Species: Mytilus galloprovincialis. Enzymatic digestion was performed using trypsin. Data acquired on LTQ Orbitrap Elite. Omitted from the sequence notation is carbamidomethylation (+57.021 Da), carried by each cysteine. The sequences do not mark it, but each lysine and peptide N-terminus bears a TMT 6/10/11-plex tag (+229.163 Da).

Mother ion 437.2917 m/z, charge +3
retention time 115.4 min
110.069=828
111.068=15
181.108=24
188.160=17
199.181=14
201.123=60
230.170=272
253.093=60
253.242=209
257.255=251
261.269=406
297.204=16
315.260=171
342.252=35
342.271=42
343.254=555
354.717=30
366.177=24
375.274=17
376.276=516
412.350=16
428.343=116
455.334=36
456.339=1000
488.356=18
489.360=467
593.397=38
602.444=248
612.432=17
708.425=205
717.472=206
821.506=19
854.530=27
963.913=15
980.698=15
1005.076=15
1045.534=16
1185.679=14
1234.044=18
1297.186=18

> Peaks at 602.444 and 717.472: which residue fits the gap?
The match is aspartate (D): gap 115.028, residue mass 115.027.

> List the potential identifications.
IIHDLIK [95%]

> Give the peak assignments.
{"110.069": "imm. H", "230.170": "whole tag", "253.093": "internal-HD", "297.204": "b3++", "315.260": "a1", "343.254": "b1", "354.717": "b4++", "366.177": "internal-IHD", "376.276": "y1", "428.343": "a2", "456.339": "b2", "489.360": "y2", "593.397": "b3", "602.444": "y3", "708.425": "b4", "717.472": "y4", "821.506": "b5", "854.530": "y5"}